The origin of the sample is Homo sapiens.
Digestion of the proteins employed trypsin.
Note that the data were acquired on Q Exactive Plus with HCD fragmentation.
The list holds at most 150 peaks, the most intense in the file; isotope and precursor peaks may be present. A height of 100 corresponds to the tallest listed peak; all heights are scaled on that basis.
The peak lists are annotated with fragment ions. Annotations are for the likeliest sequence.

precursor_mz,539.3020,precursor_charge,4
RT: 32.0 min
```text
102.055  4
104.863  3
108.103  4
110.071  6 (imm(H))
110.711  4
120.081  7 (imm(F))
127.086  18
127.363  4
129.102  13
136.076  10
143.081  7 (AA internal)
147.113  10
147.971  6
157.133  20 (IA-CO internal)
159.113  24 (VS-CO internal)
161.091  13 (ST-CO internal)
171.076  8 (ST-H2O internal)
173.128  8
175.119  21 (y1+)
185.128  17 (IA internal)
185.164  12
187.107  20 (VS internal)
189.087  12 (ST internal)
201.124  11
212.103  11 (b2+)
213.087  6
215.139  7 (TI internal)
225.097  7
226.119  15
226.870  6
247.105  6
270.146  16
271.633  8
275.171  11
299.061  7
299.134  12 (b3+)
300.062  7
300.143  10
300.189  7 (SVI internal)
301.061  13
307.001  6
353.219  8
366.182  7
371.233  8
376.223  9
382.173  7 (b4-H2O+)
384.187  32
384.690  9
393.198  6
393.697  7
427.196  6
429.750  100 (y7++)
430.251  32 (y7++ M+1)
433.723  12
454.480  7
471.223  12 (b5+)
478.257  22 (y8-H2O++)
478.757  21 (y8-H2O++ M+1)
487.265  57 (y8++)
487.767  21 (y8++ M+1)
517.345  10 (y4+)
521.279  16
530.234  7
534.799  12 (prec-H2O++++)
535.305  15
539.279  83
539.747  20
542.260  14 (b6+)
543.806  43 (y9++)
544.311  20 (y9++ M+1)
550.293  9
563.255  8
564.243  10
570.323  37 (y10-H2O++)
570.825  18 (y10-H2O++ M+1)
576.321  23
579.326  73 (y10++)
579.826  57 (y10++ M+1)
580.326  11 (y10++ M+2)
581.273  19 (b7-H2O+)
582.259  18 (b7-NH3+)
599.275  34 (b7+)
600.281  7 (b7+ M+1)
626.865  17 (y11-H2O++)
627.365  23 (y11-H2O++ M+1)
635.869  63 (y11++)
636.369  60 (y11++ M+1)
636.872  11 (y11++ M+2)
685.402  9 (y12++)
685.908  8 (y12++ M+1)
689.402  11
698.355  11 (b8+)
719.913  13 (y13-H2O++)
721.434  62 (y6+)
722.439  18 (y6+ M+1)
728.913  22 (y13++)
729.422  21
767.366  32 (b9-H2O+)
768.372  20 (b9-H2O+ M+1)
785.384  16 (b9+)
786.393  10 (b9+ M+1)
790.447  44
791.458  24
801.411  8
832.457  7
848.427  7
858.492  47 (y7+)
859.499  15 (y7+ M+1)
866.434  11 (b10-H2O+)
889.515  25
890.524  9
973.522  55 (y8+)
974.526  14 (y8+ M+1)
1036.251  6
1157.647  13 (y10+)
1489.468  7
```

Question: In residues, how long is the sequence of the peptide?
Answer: Length: 21 residues.

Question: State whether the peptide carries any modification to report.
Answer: Negative.

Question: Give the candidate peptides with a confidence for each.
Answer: PNSTAAGVSVIALDHGFTIKR
Assignment confidence: 90%